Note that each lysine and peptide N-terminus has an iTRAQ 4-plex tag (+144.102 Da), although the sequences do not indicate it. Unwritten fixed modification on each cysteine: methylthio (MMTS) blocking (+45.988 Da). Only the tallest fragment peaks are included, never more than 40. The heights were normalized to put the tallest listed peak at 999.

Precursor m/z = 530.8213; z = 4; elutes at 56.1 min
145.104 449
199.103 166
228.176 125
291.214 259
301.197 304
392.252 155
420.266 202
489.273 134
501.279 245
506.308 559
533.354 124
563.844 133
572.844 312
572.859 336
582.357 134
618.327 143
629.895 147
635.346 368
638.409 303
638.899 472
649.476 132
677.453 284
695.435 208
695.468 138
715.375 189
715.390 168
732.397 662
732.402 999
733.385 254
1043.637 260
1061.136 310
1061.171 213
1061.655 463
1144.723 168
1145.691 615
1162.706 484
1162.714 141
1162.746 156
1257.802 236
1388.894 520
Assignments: 291.214 y1, 489.273 y3-NH3, 506.308 y3, 572.859 b8-H2O++, 618.327 y4-NH3, 629.895 b9-NH3++, 635.346 y4, 638.409 b9++, 649.476 a3, 677.453 b3, 715.375 y5-NH3, 732.402 y5, 1043.637 b7-H2O, 1061.655 b7, 1145.691 b8-NH3, 1162.706 b8, 1257.802 b9-H2O, 1388.894 b10
Putative peptide: IFKPSLSTIIPENTK
Chance of being right: 99%
Mods: only the fixed ones
Chemical formula: C90[13C]9H166N21[15N]3O26
Precursor mass error: -2.7 ppm
Explained intensity: 55%
Bond coverage: 8 of 14
Neutral mass: 2119.256 Da

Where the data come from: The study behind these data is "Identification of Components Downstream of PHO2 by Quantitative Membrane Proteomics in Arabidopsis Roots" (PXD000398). Sample source (organism): Arabidopsis thaliana. Sample details: material: root; fraction: SCX fraction 48. Protein digestion was performed with trypsin. Data acquired on TripleTOF 5600.